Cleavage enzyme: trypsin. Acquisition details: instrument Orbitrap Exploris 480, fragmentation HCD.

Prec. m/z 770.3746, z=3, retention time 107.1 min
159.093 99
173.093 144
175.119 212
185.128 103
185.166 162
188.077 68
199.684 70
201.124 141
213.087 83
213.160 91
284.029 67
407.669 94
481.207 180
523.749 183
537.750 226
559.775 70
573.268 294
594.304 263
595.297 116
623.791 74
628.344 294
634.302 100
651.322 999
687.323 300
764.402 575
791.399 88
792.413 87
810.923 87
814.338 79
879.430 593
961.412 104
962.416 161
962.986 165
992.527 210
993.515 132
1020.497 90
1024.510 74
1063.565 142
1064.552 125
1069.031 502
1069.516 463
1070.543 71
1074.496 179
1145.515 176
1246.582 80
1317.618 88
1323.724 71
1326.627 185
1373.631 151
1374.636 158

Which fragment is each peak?
175.12 = y1; 594.30 = y5; 651.32 = y6; 764.40 = y7; 879.43 = y8; 992.53 = y9; 1063.57 = y10; 1323.72 = y12; 962.99 = y18^2+; 1020.50 = y19^2+; 1069.03 = y20^2+; 173.09 = b2; 1246.58 = b12; 623.79 = b12^2+; 1317.62 = b13; 634.30 = y6-17; 185.13 = int. LA; 213.09 = int. PD

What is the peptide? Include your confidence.
ATPDGSERGDFLALDLGGTNFR
Match confidence: 0.99
Close rivals: none close

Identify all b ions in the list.
b2, b12 and b13.

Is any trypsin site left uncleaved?
1, located after R8.

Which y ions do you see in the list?
y1, y5, y6, y7, y8, y9, y10, y12, y18, y19 and y20.